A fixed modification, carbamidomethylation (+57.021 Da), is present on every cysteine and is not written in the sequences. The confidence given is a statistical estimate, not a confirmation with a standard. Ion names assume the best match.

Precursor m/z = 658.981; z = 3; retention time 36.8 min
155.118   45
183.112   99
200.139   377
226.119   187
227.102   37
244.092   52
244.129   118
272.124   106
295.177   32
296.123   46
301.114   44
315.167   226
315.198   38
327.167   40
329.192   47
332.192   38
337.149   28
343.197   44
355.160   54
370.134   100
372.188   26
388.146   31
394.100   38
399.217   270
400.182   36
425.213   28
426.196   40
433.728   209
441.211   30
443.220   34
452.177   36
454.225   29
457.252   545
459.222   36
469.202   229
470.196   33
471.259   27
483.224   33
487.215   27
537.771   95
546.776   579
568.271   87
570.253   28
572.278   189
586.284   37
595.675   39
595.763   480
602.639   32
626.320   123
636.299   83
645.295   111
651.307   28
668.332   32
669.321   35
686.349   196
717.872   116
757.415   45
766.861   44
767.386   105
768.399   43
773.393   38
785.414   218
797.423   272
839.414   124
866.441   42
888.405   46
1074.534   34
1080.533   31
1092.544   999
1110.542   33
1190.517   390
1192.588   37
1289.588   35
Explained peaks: 183.112 b2-17, 200.139 b2, 227.102 int(PE), 244.092 int(DQ), 244.129 int(KD), 301.114 int(DQG), 315.167 b3, 329.192 y3, 343.197 int(GSVV), 372.188 int(KDQ), 388.146 int(DQGS), 394.100 int(PES(ph)), 399.217 y7^2, 425.213 b4-18, 426.196 b4-17, 433.728 y8-98^2, 443.220 b4, 457.252 y4, 483.224 b5-17, 546.776 y10-98^2, 570.253 b6-17, 572.278 y5, 595.763 y10^2, 626.320 prec-98^3, 636.299 y11-18^2, 645.295 y11^2, 668.332 b7-18, 669.321 b7-17, 686.349 b7, 717.872 y14-98^2, 757.415 a8, 766.861 y14^2, 785.414 b8, 797.423 y7, 839.414 y16-98^2, 866.441 y8-98, 888.405 y16^2, 1080.533 b11-98, 1092.544 y10-98, 1190.517 y10, 1289.588 y11
Rank 1: AKDQGSVVPES(ph)PKDQGPR
Est. probability: 99%
Calculated monoisotopic mass: 1973.9208 Da; Precursor neutral mass: 1973.921 Da

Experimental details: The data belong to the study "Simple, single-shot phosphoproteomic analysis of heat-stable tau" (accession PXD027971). The study's record names Macaca mulatta and Rattus norvegicus. Sample conditions: material: dorsolateral prefrontal cortex; time: 7 years of age; age group: young; extract: heat-stable fraction, TiO2 phosphopeptide enrichment. Digestion was done with trypsin. Analysis was carried out on Q Exactive.